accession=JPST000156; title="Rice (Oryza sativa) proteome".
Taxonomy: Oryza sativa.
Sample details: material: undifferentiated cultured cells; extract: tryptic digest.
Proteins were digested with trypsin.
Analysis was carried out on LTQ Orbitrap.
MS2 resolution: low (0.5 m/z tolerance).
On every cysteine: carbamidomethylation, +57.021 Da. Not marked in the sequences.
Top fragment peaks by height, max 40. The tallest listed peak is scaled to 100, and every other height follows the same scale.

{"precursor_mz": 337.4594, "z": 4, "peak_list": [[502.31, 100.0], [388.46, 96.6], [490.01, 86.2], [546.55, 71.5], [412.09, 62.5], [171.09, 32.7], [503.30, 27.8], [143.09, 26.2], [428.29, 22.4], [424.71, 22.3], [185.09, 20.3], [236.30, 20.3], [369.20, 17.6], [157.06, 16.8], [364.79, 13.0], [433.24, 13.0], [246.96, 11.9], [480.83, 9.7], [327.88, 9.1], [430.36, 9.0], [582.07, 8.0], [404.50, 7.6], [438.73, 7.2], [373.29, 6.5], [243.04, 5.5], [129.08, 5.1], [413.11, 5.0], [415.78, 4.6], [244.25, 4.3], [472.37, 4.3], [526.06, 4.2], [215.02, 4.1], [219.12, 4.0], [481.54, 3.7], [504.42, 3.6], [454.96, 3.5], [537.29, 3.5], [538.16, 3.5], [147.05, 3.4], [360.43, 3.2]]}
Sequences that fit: {"LAALLQHEVKPK": "99%"}
Mods: none
Calculated monoisotopic mass: 1345.8082 Da
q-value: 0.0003
Organism: Oryza sativa
Fragment assignments: 147.05 y1, 157.06 a2, 185.09 b2, 236.30 y4++, 364.79 y9+++, 369.20 b4 or y6++, 388.46 y10+++, 412.09 y11+++, 433.24 y7++, 438.73 b8++, 480.83 y8-H2O++, 490.01 y8++, 546.55 y9++, 582.07 y10++